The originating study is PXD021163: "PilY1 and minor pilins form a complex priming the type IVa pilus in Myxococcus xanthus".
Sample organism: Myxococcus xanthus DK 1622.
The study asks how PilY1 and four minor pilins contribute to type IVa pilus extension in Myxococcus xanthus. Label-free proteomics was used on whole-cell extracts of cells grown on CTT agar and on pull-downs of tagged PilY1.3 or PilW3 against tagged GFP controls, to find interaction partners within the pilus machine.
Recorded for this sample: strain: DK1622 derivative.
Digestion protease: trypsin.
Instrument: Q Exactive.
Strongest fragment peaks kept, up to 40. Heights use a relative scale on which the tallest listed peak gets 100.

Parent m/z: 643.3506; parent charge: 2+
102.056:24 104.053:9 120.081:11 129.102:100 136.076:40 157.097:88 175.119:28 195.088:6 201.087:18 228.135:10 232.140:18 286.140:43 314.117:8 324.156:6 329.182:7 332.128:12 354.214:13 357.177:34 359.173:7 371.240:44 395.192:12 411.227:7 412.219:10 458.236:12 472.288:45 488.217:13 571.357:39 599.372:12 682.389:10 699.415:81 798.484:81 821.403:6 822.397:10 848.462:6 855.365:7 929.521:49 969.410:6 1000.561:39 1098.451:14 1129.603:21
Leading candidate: GVEAMVQVTPVR 0.99
Chemical formula: C55H96N16O17S
Matched intensity: 82%
Backbone bonds with an ion: 9 of 11
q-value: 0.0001
From protein: TonB-dependent receptor (MXAN_4746, Q1D365)
Position in protein: 725-736
Precursor neutral mass: 1284.687 Da
Order not shown by the fragments: G1-V2, P10-V11
Assignments:
| m/z | ion |
|---|---|
| 175.119 | y(1) |
| 371.240 | y(3) |
| 472.288 | y(4) |
| 571.357 | y(5) |
| 699.415 | y(6) |
| 798.484 | y(7) |
| 929.521 | y(8) |
| 1000.561 | y(9) |
| 1129.603 | y(10) |
| 157.097 | b(2) |
| 286.140 | b(3) |
| 357.177 | b(4) |
| 488.217 | b(5) |
| 354.214 | y(3)-NH3 |
| 682.389 | y(6)-NH3 |
| 129.102 | a(2) |
| 329.182 | a(4) |
| 201.087 | int(EA) |
| 228.135 | int(VQ) |
| 314.117 | int(EAM-H2O) |
| 332.128 | int(EAM) |
| 359.173 | int(MVQ) |
| 102.056 | E immonium |
| 104.053 | M immonium |